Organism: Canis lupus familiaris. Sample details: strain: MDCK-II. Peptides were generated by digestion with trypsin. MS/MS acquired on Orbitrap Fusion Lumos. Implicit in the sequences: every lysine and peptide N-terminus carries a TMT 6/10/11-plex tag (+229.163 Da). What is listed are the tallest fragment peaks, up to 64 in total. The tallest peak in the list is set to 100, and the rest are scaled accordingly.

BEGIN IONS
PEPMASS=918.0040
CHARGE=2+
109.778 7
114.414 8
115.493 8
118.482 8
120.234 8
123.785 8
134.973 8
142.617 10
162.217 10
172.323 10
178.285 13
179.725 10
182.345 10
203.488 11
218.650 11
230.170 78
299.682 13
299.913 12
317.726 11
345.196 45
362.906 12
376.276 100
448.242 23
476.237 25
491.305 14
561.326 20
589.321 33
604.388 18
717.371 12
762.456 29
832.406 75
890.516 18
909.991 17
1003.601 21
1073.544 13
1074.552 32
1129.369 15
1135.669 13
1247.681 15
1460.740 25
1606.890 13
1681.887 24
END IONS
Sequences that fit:
* DMLQDLQSALDK: near certain
Modifications: only the fixed ones
Calculated monoisotopic mass: 1833.9912 Da
Precursor error: +1.2 ppm
Bonds covered: 10 of 11
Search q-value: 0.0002
Assignments:
- 230.170: cleaved tag
- 345.196: b1
- 376.276: y1
- 448.242: a2
- 476.237: b2
- 491.305: y2
- 561.326: a3
- 589.321: b3
- 604.388: y3
- 717.371: b4
- 762.456: y5
- 832.406: b5
- 890.516: y6
- 1003.601: y7
- 1073.544: b7